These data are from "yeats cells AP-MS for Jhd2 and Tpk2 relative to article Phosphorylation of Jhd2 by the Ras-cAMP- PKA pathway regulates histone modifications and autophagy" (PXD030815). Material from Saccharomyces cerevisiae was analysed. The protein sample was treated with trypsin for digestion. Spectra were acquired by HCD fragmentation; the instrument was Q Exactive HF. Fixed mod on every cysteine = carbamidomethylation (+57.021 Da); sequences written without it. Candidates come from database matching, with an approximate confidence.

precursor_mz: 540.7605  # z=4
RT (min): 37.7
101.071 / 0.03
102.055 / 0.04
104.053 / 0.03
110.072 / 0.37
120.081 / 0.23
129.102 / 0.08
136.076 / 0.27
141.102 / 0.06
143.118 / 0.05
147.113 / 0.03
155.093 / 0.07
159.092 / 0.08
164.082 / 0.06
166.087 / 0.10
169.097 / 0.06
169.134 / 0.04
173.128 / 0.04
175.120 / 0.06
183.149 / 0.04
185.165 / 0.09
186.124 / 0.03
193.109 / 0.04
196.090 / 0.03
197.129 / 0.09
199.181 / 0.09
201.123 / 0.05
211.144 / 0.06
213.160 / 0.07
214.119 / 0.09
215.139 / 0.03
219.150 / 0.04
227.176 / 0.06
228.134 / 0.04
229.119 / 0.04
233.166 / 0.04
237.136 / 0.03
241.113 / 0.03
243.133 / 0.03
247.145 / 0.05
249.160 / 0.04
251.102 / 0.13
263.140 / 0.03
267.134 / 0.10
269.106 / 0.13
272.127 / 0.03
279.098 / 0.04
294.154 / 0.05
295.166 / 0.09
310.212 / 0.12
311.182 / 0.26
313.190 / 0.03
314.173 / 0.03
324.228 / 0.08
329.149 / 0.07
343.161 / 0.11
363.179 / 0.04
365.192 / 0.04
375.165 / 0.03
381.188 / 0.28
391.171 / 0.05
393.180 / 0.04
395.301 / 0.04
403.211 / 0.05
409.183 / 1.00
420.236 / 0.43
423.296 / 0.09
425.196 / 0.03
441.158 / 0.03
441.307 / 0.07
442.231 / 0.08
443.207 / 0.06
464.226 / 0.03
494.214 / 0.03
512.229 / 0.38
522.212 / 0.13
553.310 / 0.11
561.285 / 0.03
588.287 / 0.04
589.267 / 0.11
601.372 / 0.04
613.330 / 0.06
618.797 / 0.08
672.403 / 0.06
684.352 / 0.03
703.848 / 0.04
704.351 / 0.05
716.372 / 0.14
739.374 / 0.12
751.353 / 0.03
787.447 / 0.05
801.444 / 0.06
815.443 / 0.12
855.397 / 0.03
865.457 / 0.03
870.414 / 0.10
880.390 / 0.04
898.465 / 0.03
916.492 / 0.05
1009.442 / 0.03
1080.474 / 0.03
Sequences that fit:
* ADLRPADMIPAEEYHFER, confident, 99%
Elemental formula: C95H142N26O30S; Calculated mass: 2159.0106 Da; Intensity explained: 20%; Bond coverage: 11 of 17; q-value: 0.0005; Protein's organism: Saccharomyces cerevisiae; Precursor neutral mass: 2159.013 Da; Order not fixed by the main ion series: A1-P5, A6-D7, F16-E17
Fragment ions:
| m/z | ion |
|---|---|
| 110.072 | immonium H |
| 136.076 | immonium Y |
| 120.081 | immonium F |
| 739.374 | b7 |
| 589.267 | y9++ |
| 553.310 | b5 |
| 870.414 | b8 |
| 175.120 | y1 |
| 393.180 | y9+++ |
| 102.055 | immonium E |
| 588.287 | y4 |
| 880.390 | y6 |
| 104.053 | immonium M |
| 1080.474 | y8 |
| 751.353 | y5 |
| 855.397 | b15++ |
| 1009.442 | y7 |